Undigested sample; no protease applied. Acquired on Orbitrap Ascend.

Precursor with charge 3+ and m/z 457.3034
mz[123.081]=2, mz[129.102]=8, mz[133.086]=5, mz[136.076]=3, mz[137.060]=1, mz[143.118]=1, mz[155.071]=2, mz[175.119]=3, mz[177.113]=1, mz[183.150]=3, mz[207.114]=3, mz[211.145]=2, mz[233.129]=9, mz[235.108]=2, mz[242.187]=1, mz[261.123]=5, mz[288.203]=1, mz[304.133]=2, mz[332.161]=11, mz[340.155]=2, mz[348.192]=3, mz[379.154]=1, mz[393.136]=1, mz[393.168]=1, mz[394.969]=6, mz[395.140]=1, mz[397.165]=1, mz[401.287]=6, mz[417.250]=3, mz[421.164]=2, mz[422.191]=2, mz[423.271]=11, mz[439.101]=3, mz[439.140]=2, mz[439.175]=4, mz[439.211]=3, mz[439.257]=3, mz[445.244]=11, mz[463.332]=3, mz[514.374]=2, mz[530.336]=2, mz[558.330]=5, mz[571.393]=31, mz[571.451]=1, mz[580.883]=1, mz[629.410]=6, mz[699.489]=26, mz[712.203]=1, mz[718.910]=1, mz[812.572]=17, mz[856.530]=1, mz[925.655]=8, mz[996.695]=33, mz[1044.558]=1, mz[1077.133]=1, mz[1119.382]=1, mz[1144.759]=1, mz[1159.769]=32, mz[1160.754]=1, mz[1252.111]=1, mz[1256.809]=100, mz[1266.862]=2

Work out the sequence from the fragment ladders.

The 3+ precursor at m/z 457.3034 corresponds to a neutral mass of 1368.888 Da.

y series from the C-terminal end, starting value H2O + H+ (19.018):
y1 175.119: +156.101 = R
y2 288.203: +113.084 = L/I
y3 401.287: +113.084 = L/I
y4 514.374: +113.087 = L/I
y5 571.393: +57.019 = G
y6 699.489: +128.096 = K
y7 812.572: +113.083 = L/I
y8 925.655: +113.083 = L/I
y9 996.695: +71.040 = A
y11 1256.809: +260.114 = a gap, perhaps L/I + M(+15.99), or P + Y
Intact peptide (MH+) less the final y ion: 113.09 = L/I

Starting from a proton (1.007), the b series reads from the N-terminus:
b2 211.145: +210.138 = a gap, perhaps L/I + P
b4 445.244: +234.099 = a gap, perhaps A + Y, or F + S, or H + P
b5 558.330: +113.086 = L/I
b(n) 856.530: +298.200 = a gap that this step does not resolve

Joining the ladders at b 211.145 and y 1256.809: 97.05 = P
Joining the ladders at b 211.145 and y 996.695: 163.06 = Y

Result: LPYALIKGIILR, 1368.886 Da (calculated). The steps do not tell L from I, so the letters chosen there are not shown by the ladders.

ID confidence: very high
Peak labels:
136.076 → immonium Y
175.119 → y(1)
183.150 → a(2)
207.114 → int(YA-CO)
211.145 → b(2)
233.129 → int(PY-CO)
235.108 → int(YA)
242.187 → int(IK)
261.123 → int(PY)
288.203 → y(2)
332.161 → int(PYA)
348.192 → int(YAL)
401.287 → y(3)
417.250 → a(4)
445.244 → b(4)
463.332 → y(8)²⁺
514.374 → y(4)
530.336 → a(5)
558.330 → b(5)
571.393 → y(5)
699.489 → y(6)
812.572 → y(7)
856.530 → b(8)
925.655 → y(8)
996.695 → y(9)
1256.809 → y(11)